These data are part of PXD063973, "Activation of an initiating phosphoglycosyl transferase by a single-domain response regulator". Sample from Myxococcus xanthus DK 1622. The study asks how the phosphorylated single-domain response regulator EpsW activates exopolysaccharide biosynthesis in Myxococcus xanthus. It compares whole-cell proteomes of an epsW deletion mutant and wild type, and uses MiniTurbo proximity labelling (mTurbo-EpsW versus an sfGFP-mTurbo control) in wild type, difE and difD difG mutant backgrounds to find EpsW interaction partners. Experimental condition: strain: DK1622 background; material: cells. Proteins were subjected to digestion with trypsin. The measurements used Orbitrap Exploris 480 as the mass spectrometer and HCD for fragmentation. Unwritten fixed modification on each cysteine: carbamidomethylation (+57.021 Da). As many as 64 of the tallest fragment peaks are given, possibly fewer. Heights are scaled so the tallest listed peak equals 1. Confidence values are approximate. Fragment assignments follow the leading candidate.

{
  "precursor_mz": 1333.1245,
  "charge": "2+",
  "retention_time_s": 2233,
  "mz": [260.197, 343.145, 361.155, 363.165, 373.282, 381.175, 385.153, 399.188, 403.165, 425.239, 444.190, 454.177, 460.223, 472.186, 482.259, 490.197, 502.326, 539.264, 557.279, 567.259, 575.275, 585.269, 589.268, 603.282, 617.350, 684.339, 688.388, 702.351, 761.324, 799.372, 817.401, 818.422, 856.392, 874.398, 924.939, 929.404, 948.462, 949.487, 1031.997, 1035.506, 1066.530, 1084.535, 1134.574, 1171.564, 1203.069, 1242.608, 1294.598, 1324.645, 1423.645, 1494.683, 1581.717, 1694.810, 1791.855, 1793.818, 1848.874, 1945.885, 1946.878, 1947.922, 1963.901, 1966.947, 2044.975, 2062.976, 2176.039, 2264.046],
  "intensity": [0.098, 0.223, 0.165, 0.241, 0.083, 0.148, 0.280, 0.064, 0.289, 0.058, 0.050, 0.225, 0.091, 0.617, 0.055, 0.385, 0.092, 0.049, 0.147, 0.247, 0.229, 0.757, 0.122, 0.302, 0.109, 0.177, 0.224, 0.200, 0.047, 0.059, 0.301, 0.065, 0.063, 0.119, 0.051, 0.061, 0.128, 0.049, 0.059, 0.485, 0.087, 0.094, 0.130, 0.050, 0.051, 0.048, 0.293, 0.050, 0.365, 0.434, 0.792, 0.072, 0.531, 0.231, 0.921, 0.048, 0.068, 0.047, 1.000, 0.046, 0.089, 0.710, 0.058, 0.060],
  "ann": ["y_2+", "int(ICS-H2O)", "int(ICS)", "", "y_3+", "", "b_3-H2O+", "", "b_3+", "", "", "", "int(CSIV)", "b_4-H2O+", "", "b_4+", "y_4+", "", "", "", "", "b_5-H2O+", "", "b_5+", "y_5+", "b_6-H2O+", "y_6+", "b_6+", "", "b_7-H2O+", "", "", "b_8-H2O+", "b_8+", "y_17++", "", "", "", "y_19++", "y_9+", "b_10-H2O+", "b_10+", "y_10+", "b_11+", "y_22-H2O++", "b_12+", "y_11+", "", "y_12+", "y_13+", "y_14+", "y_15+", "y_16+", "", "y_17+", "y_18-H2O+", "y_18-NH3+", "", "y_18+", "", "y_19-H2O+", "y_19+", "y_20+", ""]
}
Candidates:
1. EICSIVDGPISAECVSMEADELIK: almost certain
Elemental formula: C111H185N27O42S3; Backbone bonds with an ion: 18 of 23; Protein match: Probable transaldolase (tal, Q1CZW4); Organism: Myxococcus xanthus; Order taken from the database: E1-C3, S16-E18, I23-K24